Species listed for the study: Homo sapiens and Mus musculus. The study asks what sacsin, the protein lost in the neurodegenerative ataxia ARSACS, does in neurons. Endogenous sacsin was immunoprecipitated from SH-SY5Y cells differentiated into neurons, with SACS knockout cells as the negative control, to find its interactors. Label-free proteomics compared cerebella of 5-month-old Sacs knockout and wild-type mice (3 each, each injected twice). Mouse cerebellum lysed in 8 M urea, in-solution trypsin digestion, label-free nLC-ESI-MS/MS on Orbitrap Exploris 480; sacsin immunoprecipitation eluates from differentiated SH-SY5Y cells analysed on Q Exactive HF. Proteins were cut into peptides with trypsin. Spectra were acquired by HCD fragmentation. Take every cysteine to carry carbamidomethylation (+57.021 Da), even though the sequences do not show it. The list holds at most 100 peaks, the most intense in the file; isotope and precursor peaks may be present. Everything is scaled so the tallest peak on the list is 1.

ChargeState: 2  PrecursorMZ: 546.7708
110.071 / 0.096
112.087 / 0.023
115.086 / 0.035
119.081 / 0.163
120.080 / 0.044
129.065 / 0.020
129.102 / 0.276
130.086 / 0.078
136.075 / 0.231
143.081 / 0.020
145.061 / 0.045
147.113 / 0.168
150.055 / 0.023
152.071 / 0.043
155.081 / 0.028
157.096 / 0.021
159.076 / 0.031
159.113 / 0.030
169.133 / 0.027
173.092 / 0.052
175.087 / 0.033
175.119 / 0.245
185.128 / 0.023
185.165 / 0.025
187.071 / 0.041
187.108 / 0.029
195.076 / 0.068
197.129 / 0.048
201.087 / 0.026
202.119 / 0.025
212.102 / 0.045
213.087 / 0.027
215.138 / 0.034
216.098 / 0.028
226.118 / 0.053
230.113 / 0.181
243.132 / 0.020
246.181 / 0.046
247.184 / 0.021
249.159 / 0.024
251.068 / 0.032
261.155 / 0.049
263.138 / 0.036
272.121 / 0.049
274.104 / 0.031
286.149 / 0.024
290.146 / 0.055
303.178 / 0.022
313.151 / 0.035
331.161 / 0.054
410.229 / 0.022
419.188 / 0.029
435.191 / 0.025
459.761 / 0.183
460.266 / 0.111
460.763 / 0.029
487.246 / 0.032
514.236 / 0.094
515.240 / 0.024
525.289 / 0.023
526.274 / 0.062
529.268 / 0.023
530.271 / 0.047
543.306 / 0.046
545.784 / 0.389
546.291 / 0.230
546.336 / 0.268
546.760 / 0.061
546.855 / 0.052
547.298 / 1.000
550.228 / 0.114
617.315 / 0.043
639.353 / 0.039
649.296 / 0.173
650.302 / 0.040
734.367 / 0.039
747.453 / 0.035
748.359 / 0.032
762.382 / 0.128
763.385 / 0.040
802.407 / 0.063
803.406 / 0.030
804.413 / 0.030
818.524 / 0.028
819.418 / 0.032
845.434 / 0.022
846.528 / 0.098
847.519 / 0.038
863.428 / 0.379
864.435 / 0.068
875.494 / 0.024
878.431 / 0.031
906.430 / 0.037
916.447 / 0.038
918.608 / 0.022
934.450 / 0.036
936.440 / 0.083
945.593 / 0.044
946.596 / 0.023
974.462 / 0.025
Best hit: TQTLVMEDR (99%)
PTMs: none | Molecular formula: C44H77N13O17S | Theoretical neutral mass: 1091.5281 Da | Bonds covered: 7 of 8 | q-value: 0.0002 | From protein: Metabotropic glycine receptor (Gpr158, Q8C419) | Organism: Mus musculus | Neutral mass: 1091.527 Da
Marked peaks:
112.087 → imm. R-NH3
175.119 → y1
202.119 → a2
212.102 → b2-H2O
213.087 → b2-NH3
230.113 → b2
290.146 → y2
313.151 → b3-H2O
331.161 → b3
419.188 → y3
487.246 → y8-H2O²⁺
550.228 → y4
649.296 → y5
650.302 → y5+i
762.382 → y6
763.385 → y6+i
863.428 → y7
864.435 → y7+i
974.462 → y8-NH3